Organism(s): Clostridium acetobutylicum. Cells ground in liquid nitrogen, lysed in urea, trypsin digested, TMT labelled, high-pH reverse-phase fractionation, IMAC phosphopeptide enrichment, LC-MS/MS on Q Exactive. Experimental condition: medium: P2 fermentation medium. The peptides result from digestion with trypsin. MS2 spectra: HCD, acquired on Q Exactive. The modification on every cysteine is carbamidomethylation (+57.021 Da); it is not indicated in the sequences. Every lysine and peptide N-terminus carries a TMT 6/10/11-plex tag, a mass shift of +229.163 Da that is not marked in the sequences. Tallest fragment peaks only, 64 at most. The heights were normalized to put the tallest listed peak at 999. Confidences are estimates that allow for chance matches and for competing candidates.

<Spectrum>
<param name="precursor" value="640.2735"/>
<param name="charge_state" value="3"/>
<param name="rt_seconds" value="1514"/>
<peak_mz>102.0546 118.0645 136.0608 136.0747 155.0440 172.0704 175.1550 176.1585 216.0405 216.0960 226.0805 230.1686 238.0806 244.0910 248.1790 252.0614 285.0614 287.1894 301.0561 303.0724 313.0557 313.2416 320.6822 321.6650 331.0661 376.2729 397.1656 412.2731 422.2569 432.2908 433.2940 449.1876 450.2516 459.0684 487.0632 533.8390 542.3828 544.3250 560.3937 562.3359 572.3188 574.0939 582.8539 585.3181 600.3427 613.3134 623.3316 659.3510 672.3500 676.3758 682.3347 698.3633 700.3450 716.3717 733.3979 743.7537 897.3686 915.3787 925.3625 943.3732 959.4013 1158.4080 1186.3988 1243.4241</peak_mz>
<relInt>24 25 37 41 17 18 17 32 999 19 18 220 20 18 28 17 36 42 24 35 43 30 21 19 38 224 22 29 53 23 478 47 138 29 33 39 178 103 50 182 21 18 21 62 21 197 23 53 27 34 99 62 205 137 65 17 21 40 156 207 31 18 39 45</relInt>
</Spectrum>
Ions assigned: 376.2729 -> y1 +K, 433.2940 -> y2 +G, 562.3359 -> y3 +E, 676.3758 -> y4 +N, 733.3979 -> y5 +G, 287.1894 -> b1 +G, 450.2516 -> b2 +Y, 613.3134 -> b3 +Y, 700.3450 -> b4 +S, 943.3732 -> b5 +Y[Phospho], 1186.3988 -> b6 +Y[Phospho], 1243.4241 -> b7 +G, 544.3250 -> y3-H2O, 659.3510 -> y4-NH3, 716.3717 -> y5-NH3, 959.4013 -> y6-NH3, 682.3347 -> b4-H2O, 925.3625 -> b5-H2O, 422.2569 -> a2, 585.3181 -> a3, 672.3500 -> a4, 915.3787 -> a5, 1158.4080 -> a6, 172.0704 -> internal-GN, 216.0960 -> internal-NE-CO, 226.0805 -> internal-NE-H2O, 244.0910 -> internal-NE, 301.0561 -> internal-Y[Phospho]G, 303.0724 -> internal-SY[Phospho]-CO, 313.0557 -> internal-SY[Phospho]-H2O, 331.0661 -> internal-SY[Phospho], 459.0684 -> internal-Y[Phospho]Y[Phospho]-CO, 487.0632 -> internal-Y[Phospho]Y[Phospho], 574.0939 -> internal-SY[Phospho]Y[Phospho], 102.0546 -> imm. E, 136.0747 -> imm. Y, 216.0405 -> imm. Y(ph), 230.1686 -> intact tag
Best match: GYYSY[Phospho]Y[Phospho]GNEGK
Probability correct: 98%
Elemental formula: C76[13C]8H119N15[15N]2O30P2; Theoretical neutral mass: 1917.7993 Da; Intensity explained: 83%; Backbone bonds with an ion: 10 of 10; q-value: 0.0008; Organism: Clostridium acetobutylicum; Precursor neutral mass: 1917.799 Da; Order taken from the database: none